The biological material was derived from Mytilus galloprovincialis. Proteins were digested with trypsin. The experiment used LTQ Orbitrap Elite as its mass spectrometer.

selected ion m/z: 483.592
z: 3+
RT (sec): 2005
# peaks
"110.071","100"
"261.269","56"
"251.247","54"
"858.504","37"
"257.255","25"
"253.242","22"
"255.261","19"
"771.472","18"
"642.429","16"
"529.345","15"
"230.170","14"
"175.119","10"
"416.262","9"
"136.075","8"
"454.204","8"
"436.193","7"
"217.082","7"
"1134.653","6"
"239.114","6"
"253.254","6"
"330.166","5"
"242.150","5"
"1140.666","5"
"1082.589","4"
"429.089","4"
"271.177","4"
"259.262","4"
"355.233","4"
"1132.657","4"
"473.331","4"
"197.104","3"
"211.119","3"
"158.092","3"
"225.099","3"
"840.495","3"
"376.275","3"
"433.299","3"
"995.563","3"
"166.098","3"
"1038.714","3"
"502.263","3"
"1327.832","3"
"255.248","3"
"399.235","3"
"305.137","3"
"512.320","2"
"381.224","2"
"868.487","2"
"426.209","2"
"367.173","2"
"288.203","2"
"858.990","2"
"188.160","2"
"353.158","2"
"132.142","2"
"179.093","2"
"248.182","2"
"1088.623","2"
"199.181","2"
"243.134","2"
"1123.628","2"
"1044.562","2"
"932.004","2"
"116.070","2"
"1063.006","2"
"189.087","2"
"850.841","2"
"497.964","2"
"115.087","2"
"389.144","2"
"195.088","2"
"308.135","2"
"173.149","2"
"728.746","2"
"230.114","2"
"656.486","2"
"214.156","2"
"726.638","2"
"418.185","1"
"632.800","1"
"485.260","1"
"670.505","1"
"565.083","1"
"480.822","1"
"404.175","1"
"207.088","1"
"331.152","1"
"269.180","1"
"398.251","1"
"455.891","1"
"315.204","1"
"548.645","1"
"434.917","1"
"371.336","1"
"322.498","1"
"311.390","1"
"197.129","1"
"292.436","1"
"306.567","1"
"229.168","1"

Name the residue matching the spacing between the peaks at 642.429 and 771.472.
The gap amounts to 129.043; the matching residue is glutamate (E) at residue mass 129.043.

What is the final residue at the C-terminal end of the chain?
Arginine, i.e. R.

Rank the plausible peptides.
  HTQSHSELIQLR - 99%

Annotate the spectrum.
imm(H) (110.071), y1-NH3 (158.092), y1 (175.119), SE-CO internal (189.087), SH-CO internal (197.104), SH-H2O internal (207.088), a2 (211.119), IQ-CO internal (214.156), SE internal (217.082), SH internal (225.099), TQ internal (230.114), b2 (239.114), IQ internal (242.150), EL internal (243.134), y2-NH3 (271.177), y2 (288.203), SEL internal (330.166), QSH internal (353.158), LIQ internal (355.233), b3 (367.173), y3-H2O (398.251), y3-NH3 (399.235), b7 2+ (404.175), y3 (416.262), a4 (426.209), b4-H2O (436.193), b4 (454.204), y4-NH3 (512.320), y4 (529.345), y5 (642.429), y6 (771.472), y7-H2O (840.495), y7 (858.504), y8 (995.563), y9 (1082.589)

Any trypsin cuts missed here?
None present.

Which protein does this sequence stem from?
Uncharacterized protein (MGAL_10B076897, A0A8B6DI09), residues 389 to 400.